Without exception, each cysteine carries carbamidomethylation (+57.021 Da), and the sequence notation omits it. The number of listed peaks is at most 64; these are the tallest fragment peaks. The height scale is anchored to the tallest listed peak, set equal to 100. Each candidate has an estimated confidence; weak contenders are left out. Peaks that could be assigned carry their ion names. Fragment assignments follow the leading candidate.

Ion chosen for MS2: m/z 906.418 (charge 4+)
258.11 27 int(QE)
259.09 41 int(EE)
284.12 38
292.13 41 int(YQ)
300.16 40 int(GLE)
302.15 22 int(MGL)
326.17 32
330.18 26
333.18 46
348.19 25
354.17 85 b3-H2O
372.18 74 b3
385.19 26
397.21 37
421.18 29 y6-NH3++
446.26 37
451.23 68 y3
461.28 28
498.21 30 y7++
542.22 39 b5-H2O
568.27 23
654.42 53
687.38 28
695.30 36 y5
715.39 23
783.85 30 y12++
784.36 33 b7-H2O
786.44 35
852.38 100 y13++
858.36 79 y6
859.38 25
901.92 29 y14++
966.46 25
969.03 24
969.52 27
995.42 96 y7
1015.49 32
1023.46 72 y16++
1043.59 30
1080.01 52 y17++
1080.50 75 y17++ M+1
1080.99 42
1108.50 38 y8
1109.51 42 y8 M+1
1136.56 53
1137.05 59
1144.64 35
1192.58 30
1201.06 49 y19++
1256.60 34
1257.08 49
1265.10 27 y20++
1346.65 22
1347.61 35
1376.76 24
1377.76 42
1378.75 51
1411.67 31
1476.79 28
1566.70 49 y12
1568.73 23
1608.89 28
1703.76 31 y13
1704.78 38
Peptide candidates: {"ELEMGLEEYQELLNEVHGCQLLHYEDFER": "firm, 99%"}
Mods: only the fixed ones; Bonds covered: 13 of 28; Observed mass: 3621.643 Da; Order not fixed by the main ion series: E1-E3, M4-Y9, E11-L12, N14-E15, G18-L21, E25-D26, F27-R29

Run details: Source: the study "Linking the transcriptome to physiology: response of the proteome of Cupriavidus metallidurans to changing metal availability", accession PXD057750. Sample origin: Cupriavidus metallidurans CH34. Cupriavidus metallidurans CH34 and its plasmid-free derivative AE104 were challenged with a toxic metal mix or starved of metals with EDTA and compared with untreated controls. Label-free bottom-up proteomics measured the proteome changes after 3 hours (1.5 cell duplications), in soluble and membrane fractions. Sample conditions: medium: Tris-buffered mineral salt medium with sodium gluconate. Proteins were subjected to digestion with trypsin. Measured on Orbitrap Exploris 480 (HCD).